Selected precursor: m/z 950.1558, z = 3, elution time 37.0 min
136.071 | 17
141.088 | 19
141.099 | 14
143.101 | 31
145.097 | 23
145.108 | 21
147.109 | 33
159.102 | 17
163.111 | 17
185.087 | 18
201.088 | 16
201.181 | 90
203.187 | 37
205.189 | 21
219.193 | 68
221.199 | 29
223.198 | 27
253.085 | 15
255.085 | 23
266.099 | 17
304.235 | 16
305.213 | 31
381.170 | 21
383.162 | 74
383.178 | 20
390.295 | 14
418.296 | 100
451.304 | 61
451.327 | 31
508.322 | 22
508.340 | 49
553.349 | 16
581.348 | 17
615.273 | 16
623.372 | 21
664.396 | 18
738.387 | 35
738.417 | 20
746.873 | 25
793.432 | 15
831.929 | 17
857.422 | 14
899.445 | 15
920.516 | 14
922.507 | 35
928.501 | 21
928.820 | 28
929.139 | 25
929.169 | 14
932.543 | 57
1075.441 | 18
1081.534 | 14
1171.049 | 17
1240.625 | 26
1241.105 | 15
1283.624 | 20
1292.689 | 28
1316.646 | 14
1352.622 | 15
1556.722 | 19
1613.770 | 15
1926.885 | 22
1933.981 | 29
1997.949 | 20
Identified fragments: 508.340 (y2 +GK[+304.2054]); 623.372 (y3 +D); 738.387 (y4 +D); 922.507 (y6 +AI); 1292.689 (y10); 418.296 (b1 +[+304.2054]-L); 581.348 (b2 +Y); 857.422 (b4 +M[+15.9949]E); 1556.722 (b10); 1613.770 (b11 +G); 899.445 (b13^2+ +LA); 1926.885 (b14 +E); 1997.949 (b15 +A); 1171.049 (b18^2+ +IDD); 664.396 (b3-64); 793.432 (b4-64); 390.295 (a1); 305.213 (cleaved tag)
Top hit: [+304.2054]-LYM[+15.9949]EARPMEDGLAEAIDDGK[+304.2054] [0.80] or [+304.2054]-LYMEARPM[+15.9949]EDGLAEAIDDGK[+304.2054] [0.15]
Too few site-determining ions to place the modification firmly.

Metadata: The material is from Arachis hypogaea. Sample details: run type: fraction series; material: shell; extract: high-pH reversed-phase peptide fraction; itraq channels: mixed treatment conditions. Proteins were proteolysed with trypsin. Spectrometer: TripleTOF 5600.